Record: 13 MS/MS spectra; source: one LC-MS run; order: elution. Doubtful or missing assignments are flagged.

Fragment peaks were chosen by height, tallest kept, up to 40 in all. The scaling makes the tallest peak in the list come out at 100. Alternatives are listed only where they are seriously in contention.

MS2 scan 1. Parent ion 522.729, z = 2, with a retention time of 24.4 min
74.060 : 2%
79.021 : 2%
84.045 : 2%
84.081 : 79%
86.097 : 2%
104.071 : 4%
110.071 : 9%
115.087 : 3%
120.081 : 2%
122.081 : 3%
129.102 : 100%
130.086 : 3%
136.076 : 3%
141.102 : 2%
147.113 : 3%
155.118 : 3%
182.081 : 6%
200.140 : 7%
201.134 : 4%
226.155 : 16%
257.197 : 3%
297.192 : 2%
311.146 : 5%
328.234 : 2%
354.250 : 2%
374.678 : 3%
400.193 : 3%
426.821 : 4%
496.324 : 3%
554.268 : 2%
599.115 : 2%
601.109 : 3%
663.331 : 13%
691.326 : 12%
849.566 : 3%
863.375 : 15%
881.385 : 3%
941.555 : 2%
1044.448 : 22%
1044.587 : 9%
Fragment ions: 182.081 -> y(1) +Y | 400.193 -> b(4) | 554.268 -> b(6) +GP | 691.326 -> b(7) +H | 374.678 -> b(8)²⁺ +G | 863.375 -> b(9) +D | 663.331 -> a(7) | 1044.448 -> parent | 110.071 -> imm. H | 136.076 -> imm. Y
Best match: GARDGPHGDY
Confidence: 0.90
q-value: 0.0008
Protein: RNA-binding protein 6 (RBM6, P78332)

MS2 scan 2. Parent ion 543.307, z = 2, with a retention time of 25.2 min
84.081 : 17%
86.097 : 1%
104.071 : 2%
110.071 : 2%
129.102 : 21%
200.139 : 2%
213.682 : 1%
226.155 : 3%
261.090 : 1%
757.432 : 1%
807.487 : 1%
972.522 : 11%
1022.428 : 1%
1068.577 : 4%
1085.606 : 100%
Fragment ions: 757.432 -> y(6) | 200.139 -> b(2) +KA | 1085.606 -> parent | 84.081 -> imm. K-NH3 | 86.097 -> imm. L/I
Best match: KAERPRESL
Confidence: 0.90
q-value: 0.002
Protein: Germinal center-associated signaling and motility protein (GCSAM, Q8N6F7)

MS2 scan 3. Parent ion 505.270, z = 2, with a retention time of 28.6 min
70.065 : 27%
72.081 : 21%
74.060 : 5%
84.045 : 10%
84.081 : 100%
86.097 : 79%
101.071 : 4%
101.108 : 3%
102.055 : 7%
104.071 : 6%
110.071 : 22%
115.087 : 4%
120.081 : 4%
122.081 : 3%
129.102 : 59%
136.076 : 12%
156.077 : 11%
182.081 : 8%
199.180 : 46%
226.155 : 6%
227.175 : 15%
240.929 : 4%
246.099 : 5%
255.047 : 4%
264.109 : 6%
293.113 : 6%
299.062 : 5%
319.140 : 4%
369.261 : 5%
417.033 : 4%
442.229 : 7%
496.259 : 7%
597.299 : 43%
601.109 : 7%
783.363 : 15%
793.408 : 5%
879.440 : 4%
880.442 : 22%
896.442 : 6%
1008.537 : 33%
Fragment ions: 156.077 -> y(1) +H | 597.299 -> y(5) | 783.363 -> y(7) +AD | 896.442 -> y(8) +I | 227.175 -> b(2) +II | 199.180 -> a(2) | 496.259 -> parent-H2O²⁺ | 226.155 -> internal PK | 442.229 -> internal DPKT | 70.065 -> imm. P | 74.060 -> imm. T | 84.081 -> imm. K-NH3 | 86.097 -> imm. L/I | 101.108 -> imm. K | 110.071 -> imm. H
Best match: IIADPKTDH
Confidence: 0.90
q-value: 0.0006
Protein: RNA transcription, translation and transport factor protein (RTRAF, Q9Y224)

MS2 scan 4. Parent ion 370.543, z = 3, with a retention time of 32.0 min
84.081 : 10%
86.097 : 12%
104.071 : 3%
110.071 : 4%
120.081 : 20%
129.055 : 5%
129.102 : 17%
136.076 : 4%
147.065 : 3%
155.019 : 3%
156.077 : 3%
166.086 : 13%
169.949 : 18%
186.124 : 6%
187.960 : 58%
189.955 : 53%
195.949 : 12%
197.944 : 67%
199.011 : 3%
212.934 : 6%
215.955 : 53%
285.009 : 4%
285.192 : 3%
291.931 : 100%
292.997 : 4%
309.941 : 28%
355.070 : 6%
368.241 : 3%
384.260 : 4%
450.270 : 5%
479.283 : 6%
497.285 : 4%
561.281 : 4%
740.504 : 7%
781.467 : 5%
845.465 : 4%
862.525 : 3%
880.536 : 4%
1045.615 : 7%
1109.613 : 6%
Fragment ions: 166.086 -> y(1) +F | 450.270 -> y(4) +GKV | 561.281 -> b(4) | 845.465 -> b(7) +VGK | 368.241 -> b(3)-CH4SO | 497.285 -> b(4)-CH4SO | 781.467 -> b(7)-CH4SO | 880.536 -> b(8)-CH4SO | 1109.613 -> parent | 84.081 -> imm. K-NH3 | 120.081 -> imm. F
Best match: RM(ox)KEVGKVF
Confidence: 0.90
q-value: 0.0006
Protein: Cytosolic purine 5'-nucleotidase (NT5C2, P49902)

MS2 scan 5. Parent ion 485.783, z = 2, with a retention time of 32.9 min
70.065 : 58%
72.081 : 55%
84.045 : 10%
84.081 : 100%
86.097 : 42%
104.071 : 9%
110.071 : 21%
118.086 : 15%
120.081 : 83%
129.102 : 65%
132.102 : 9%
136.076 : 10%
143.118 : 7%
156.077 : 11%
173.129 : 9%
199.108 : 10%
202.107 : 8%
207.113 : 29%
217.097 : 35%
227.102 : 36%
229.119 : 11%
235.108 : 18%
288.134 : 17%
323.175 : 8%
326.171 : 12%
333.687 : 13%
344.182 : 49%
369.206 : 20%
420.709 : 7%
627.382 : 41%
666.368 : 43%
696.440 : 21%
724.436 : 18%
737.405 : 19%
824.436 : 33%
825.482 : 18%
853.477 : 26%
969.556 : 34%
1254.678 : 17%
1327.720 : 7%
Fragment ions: 118.086 -> y(1) +V | 344.182 -> y(3) +PE | 627.382 -> b(6) | 724.436 -> b(7) +P | 853.477 -> b(8) +E | 229.119 -> y(2)-H2O | 326.171 -> y(3)-H2O | 696.440 -> a(7) | 825.482 -> a(8) | 70.065 -> imm. P | 72.081 -> imm. V | 84.045 -> imm. E-H2O | 84.081 -> imm. K-NH3 | 86.097 -> imm. L/I
Best match: KAKGEIPEV
Confidence: 0.90
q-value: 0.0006
Protein: Nuclear RNA export factor 1 (NXF1, Q9UBU9)

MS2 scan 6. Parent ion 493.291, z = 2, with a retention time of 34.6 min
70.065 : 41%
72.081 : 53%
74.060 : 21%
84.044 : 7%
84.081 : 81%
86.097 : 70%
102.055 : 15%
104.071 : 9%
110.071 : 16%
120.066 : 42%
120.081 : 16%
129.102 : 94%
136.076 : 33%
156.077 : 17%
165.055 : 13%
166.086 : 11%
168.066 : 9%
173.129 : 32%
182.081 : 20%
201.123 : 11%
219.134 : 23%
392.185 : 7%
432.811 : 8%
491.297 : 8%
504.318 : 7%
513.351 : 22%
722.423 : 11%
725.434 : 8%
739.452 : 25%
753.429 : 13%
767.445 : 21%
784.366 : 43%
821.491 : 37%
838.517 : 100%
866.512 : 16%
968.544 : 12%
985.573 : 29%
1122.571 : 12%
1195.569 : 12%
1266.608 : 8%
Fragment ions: 120.066 -> y(1) +T | 219.134 -> y(2) +V | 491.297 -> b(4) | 767.445 -> b(6) +YI | 866.512 -> b(7) +V | 102.055 -> y(1)-H2O | 201.123 -> y(2)-H2O | 739.452 -> a(6) | 838.517 -> a(7) | 985.573 -> parent | 504.318 -> internal KYIV | 72.081 -> imm. V | 74.060 -> imm. T | 84.081 -> imm. K-NH3 | 86.097 -> imm. L/I | 136.076 -> imm. Y
Best match: KAYKYIVT
Confidence: 0.90
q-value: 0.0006
Protein: Dynein light chain Tctex-type 3 (DYNLT3, P51808)

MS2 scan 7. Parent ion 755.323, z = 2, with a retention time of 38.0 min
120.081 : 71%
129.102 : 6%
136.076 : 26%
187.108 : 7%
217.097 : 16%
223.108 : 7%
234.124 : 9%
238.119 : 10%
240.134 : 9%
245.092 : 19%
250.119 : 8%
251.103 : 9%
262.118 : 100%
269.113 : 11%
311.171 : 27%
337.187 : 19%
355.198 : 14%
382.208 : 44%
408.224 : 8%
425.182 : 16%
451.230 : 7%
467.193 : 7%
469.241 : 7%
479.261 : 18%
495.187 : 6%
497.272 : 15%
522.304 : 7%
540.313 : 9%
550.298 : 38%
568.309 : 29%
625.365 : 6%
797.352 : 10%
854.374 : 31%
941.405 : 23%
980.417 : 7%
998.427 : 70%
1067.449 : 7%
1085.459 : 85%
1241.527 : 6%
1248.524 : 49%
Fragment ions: 269.113 -> y(2) +SY | 797.352 -> y(8) | 854.374 -> y(9) +G | 941.405 -> y(10) +S | 998.427 -> y(11) +G | 1085.459 -> y(12) +S | 1248.524 -> y(13) +Y | 262.118 -> b(2) +FN | 425.182 -> b(3) +Y | 1241.527 -> b(13) | 251.103 -> y(2)-H2O | 980.417 -> y(11)-H2O | 1067.449 -> y(12)-H2O | 245.092 -> b(2)-NH3 | 495.187 -> b(4)-NH3 | 234.124 -> a(2) | 120.081 -> imm. F | 136.076 -> imm. Y
Best match: FNYSGSGGRSGGNSY
Confidence: 0.99
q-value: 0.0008
Protein: Interleukin enhancer-binding factor 3 (ILF3, Q12906)

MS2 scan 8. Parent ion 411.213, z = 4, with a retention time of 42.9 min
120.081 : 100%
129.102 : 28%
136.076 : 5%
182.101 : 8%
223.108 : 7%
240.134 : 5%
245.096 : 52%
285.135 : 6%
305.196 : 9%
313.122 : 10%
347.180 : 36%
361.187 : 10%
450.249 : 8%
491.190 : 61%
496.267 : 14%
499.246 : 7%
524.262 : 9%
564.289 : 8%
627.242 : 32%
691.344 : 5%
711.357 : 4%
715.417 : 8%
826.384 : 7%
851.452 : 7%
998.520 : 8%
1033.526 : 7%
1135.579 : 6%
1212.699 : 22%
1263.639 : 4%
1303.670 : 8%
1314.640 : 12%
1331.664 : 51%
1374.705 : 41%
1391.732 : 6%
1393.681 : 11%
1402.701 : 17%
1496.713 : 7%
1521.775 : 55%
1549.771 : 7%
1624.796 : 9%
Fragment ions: 223.108 -> y(2) +FG | 450.249 -> y(4) +RA | 564.289 -> y(5) +N | 711.357 -> y(6) +F | 826.384 -> y(7) +D | 1496.713 -> y(12)-NH3 | 240.134 -> b(2)-NH3 | 120.081 -> b(2)-H2O²⁺ | 524.262 -> b(4)-NH3 | 1331.664 -> b(10)-NH3 | 1402.701 -> b(11)-NH3 | 1549.771 -> b(12)-NH3
Best match: KQFHFKDFNRAFG
Confidence: 0.90
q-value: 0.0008
Protein: Pterin-4-alpha-carbinolamine dehydratase (PCBD1, P61457)

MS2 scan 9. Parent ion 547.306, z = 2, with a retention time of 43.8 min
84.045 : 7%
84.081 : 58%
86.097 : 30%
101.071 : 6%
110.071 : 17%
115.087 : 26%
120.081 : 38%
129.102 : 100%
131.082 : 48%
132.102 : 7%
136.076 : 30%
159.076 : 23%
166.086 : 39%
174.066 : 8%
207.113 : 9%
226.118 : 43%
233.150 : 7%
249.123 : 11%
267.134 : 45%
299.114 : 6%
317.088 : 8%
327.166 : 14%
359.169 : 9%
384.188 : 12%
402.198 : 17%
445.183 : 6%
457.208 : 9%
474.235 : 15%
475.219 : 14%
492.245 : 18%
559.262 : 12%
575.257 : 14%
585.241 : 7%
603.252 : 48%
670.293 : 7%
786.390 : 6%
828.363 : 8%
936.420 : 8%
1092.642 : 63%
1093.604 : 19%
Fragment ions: 132.102 -> y(1) +L | 233.150 -> y(2) +T | 1093.604 -> parent | 84.081 -> imm. K-NH3 | 86.097 -> imm. L/I | 136.076 -> imm. Y
Best match: KAYKWPSTL
Confidence: 0.90
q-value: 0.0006
Protein: Zinc finger protein 208 (ZNF208, O43345)

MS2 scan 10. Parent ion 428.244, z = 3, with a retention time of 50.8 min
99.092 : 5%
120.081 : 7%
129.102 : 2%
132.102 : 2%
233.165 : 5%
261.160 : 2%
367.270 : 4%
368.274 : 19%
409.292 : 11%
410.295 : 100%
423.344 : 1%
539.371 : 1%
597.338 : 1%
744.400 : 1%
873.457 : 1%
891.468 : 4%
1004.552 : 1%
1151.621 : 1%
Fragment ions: 132.102 -> y(1) +L | 261.160 -> b(2) +FL | 1151.621 -> b(10) | 1004.552 -> y(9)-H2O | 233.165 -> a(2) | 120.081 -> imm. F
Best match: FLFKVRESGSL
Confidence: 0.60
Other candidates: something else - 0.40

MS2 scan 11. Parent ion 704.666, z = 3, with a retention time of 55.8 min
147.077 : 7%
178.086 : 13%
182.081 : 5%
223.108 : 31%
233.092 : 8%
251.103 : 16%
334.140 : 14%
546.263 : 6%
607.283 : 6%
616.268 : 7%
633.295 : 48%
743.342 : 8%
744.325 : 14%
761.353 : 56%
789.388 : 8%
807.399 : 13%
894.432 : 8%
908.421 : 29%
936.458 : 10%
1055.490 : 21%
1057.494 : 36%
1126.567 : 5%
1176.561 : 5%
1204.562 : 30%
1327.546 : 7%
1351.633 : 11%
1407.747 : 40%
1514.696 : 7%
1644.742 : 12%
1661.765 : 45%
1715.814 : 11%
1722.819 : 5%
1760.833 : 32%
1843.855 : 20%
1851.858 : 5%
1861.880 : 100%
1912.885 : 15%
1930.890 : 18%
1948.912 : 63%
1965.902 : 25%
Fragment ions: 147.077 -> y(1) +Q | 546.263 -> y(4) +REN | 633.295 -> y(5) +S | 761.353 -> y(6) +Q | 908.421 -> y(7) +F | 1055.490 -> y(8) +F | 1514.696 -> y(12) | 1661.765 -> y(13) +F | 1760.833 -> y(14) +V | 1861.880 -> y(15) +T | 1948.912 -> y(16) +S | 251.103 -> b(2) +YS | 1057.494 -> b(9) | 1204.562 -> b(10) +F | 1351.633 -> b(11) +F | 1722.819 -> b(14) +QSR | 1851.858 -> b(15) +E | 1965.902 -> b(16) +N | 616.268 -> y(5)-NH3 | 743.342 -> y(6)-H2O | 744.325 -> y(6)-NH3 | 1644.742 -> y(13)-NH3 | 1843.855 -> y(15)-H2O | 1930.890 -> y(16)-H2O | 233.092 -> b(2)-H2O | 334.140 -> b(3)-H2O | 223.108 -> a(2) | 1176.561 -> a(10)
Best match: YSTVFRSTDFFQSRENQ
Confidence: 0.99
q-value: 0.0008
Protein: Sortilin-related receptor (SORL1, Q92673)

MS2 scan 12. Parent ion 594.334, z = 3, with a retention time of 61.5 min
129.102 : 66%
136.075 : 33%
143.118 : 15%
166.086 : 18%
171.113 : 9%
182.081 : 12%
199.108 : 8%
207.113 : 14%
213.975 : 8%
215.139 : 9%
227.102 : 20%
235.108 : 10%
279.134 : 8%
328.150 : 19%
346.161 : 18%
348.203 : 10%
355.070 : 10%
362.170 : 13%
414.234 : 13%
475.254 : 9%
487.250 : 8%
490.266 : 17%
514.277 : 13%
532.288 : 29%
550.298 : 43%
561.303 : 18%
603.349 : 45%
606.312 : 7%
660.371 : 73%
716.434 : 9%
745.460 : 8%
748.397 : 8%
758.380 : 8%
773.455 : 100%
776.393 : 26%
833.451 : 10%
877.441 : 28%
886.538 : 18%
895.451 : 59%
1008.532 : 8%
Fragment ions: 346.161 -> y(3) +PET | 895.451 -> y(8) | 1008.532 -> y(9) +I | 171.113 -> b(2) +AV | 414.234 -> b(4) +KD | 561.303 -> b(5) +F | 660.371 -> b(6) +V | 773.455 -> b(7) +I | 886.538 -> b(8) +I | 328.150 -> y(3)-H2O | 877.441 -> y(8)-H2O | 199.108 -> b(4)-NH3²⁺ | 143.118 -> a(2) | 745.460 -> a(7) | 227.102 -> internal PE | 348.203 -> internal PLH | 362.170 -> internal DFV | 475.254 -> internal DFVI | 490.266 -> internal VKDF | 550.298 -> internal PLHTT
Best match: AVKDFVIIPLHTTPET
Confidence: 0.90
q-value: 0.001
Protein: Deoxyribonuclease gamma (DNASE1L3, Q13609)

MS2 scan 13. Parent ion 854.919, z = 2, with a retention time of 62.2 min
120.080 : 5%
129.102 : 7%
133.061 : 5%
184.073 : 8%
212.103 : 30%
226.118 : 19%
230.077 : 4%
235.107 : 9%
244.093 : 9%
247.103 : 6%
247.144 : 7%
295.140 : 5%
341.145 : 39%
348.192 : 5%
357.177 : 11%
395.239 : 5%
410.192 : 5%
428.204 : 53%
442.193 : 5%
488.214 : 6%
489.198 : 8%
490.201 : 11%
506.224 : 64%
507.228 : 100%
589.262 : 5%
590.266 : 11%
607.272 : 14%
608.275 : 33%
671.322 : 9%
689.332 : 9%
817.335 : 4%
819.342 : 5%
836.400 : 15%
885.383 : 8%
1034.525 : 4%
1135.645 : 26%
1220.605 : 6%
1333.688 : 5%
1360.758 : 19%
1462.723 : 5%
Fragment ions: 133.061 -> y(1) +N | 247.103 -> y(2) +N | 357.177 -> b(3) +IDQ | 1034.525 -> b(9) | 1220.605 -> b(10) +W | 1333.688 -> b(11) +L | 1462.723 -> b(12) +E | 230.077 -> y(2)-NH3
Best match: IDQLIEGHQWLENN
Confidence: 0.90
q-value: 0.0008
Protein: Alpha-mannosidase 2 (MAN2A1, Q16706)

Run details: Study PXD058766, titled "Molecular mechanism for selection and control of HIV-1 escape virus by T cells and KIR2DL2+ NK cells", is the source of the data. The study covers Homo sapiens and Human immunodeficiency virus 1. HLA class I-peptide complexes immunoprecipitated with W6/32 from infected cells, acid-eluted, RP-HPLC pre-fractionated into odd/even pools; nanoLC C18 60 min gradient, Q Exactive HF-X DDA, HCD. Conditions of this sample: strain: CD4.221-C*12:02; material: B lymphoblastoid cells; treatment: HIV-1 NL4-3 PolV472A infection; genotype: virus Pol V472A mutant; time: 3 days post infection; extract: HLA class I peptides (W6/32 immunoprecipitation); fraction: odd fraction pool. The samples were not digested with a protease.